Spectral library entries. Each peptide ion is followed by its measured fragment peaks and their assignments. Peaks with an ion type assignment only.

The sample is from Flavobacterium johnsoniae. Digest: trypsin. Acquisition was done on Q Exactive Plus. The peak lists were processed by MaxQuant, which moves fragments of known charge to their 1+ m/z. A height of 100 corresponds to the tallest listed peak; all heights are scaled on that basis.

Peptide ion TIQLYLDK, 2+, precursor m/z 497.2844
74.061   13 <a1>, 84.045   10 <immonium Q-NH3>, 84.081   26 <immonium K-NH3>,
86.097   76 <immonium L/I>, 101.071   20 <immonium Q>, 129.102   16 <y1-H2O>,
136.076   32 <immonium Y>, 147.112   14 <y1>, 187.144   100 <a2>,
215.138   17 <b2>, 262.139   5 <y2>, 375.221   7 <y3>,
392.180   4 <int. YLD>, 538.289   10 <y4>, 651.367   5 <y5>,
762.401   17 <y6-NH3>, 779.424   15 <y6>
Confidence: very high